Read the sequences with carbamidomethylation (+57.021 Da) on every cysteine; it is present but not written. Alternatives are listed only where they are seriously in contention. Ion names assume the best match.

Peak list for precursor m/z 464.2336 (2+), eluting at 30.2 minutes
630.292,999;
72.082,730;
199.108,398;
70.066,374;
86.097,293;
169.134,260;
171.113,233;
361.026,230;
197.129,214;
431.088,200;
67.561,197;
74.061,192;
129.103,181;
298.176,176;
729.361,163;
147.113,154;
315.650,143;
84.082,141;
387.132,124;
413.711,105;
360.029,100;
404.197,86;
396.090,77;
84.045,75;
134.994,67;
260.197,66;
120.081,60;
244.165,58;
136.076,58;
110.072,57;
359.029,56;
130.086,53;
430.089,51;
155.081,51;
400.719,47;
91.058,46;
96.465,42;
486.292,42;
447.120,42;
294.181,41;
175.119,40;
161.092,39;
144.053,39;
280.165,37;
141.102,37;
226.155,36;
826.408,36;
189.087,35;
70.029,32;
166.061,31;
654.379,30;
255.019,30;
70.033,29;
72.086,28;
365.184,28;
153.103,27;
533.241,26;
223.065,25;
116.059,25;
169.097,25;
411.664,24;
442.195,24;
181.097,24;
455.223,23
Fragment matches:
70.066: P immonium
72.082: V immonium
74.061: a1
84.045: E-H2O immonium
84.082: K-NH3 immonium
129.103: y1-H2O
130.086: y1-NH3
147.113: y1
169.134: int(PV-CO)
171.113: a2
181.097: b2-H2O
197.129: int(PV)
199.108: b2
226.155: y2-H2O
244.165: y2
280.165: b3-H2O
294.181: int(PVP)
298.176: b3
315.650: y5(2+)
365.184: y6(2+)
387.132: int(PEC)
404.197: y3
413.711: y7(2+)
533.241: y4
630.292: y5
729.361: y6
826.408: y7
Proposed sequence: TPVPECPK (very high)
Modifications: only the fixed ones
Error: -0.5 ppm
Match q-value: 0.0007
Precursor neutral mass: 926.453 Da
Order taken from the database: none

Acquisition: Organisms in this study: Caenorhabditis briggsae and Pristionchus pacificus. Conditions of this sample: material: whole animals (gravid adults); genotype: wild type; treatment: IgG control (rabbit IgG); time: adult; extract: immunoprecipitation. Protease: trypsin. The spectra come from Q Exactive Plus, and fragmentation was by HCD.